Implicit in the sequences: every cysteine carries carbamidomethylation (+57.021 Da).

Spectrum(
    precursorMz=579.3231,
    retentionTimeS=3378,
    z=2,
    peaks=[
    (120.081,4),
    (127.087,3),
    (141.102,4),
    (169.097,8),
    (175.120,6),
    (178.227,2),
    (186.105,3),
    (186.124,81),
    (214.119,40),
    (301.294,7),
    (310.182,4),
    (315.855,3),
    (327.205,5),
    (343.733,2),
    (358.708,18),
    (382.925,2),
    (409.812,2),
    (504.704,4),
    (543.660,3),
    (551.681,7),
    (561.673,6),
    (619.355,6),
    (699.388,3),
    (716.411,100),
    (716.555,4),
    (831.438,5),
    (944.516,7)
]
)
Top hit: NVIDPPIYAR (prob. 99%)
Mods: none
Chemical formula: C53H84N14O15
Calculated monoisotopic mass: 1156.6241 Da
Cleavages seen: 5 of 9
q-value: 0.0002
Species: Homo sapiens
Neutral mass: 1156.632 Da
Labelled peaks: 175.120 = y1 | 619.355 = y5 | 310.182 = y5++ | 716.411 = y6 | 358.708 = y6++ | 831.438 = y7 | 944.516 = y8 | 214.119 = b2 | 327.205 = b3 | 699.388 = y6-NH3 | 186.124 = a2

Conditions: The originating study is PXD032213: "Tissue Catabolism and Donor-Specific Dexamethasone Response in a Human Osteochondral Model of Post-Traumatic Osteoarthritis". The sample analysed here came from Homo sapiens. Experimental condition: material: articular cartilage; clinical group: normal (Collins grade 0-1); treatment: no treatment; time: 21 days culture; medium: low-glucose phenol red-free DMEM. The proteins underwent trypsin digestion. Setup: Q Exactive HF-X, HCD.